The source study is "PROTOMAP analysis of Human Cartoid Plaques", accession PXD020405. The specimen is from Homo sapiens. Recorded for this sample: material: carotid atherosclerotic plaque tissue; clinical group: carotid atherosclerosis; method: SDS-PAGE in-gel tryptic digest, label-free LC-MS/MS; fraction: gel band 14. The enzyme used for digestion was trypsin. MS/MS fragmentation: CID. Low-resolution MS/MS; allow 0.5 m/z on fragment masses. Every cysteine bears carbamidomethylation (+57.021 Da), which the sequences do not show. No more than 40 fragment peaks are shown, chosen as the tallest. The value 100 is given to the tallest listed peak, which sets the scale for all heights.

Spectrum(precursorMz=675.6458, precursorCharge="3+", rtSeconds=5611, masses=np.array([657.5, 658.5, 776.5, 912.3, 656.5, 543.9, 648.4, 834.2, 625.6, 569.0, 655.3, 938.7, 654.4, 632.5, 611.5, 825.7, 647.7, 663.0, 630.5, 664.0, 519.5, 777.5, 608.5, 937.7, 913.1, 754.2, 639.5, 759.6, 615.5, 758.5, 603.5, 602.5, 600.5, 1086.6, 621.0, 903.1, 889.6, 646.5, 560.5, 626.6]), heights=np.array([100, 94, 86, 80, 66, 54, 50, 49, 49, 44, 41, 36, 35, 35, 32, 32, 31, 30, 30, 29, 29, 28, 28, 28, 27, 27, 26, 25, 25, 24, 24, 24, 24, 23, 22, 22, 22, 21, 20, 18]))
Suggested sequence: (+27.99)-AMKDEEKM(+15.99)ELQEMQLK - 0.45 or AMK(+27.99)DEEKM(+15.99)ELQEMQLK - 0.20 or AMK(+27.99)DEEKM(+15.99)EIQEMQLK - 0.20
Measured neutral mass: 2023.916 Da
Peaks accounted for for the leading candidate: 776.5 = y6 | 648.4 = y5 | 834.2 = y13++ | 625.6 = b10++ | 569.0 = b9++ | 647.7 = y10++ | 630.5 = y5-H2O | 519.5 = y4 | 777.5 = y6 13C | 754.2 = b12++ | 758.5 = y6-H2O | 603.5 = b5 | 889.6 = y7